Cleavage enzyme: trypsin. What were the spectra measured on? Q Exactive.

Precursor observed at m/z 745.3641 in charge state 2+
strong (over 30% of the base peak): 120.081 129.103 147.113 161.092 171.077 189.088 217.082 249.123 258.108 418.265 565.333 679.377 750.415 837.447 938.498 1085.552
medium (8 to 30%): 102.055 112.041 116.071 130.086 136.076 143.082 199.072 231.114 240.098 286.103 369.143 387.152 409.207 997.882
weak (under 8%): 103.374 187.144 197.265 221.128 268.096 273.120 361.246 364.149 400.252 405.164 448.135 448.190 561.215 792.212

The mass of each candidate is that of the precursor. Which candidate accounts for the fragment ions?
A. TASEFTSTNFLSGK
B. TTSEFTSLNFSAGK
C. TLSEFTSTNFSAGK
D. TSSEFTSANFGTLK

Choose D, TSSEFTSANFGTLK. The b and y ions that match come to 1 for A, 1 for B, 1 for C and 11 for D.

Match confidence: very high, 99%
Fragment matches: 147.113 (y1+), 361.246 (y3+), 418.265 (y4+), 565.333 (y5+), 679.377 (y6+), 750.415 (y7+), 837.447 (y8+), 938.498 (y9+), 1085.552 (y10+), 189.088 (b2+), 405.164 (b4+), 129.103 (y1-H2O+), 130.086 (y1-NH3+), 400.252 (y4-H2O+), 171.077 (b2-H2O+), 258.108 (b3-H2O+), 387.152 (b4-H2O+), 161.092 (a2+), 199.072 (SE-H2O internal), 217.082 (SE internal), 221.128 (FT-CO internal), 231.114 (FT-H2O internal), 249.123 (FT internal), 273.120 (SAN internal), 364.149 (SEF internal), 102.055 (imm E), 120.081 (imm F)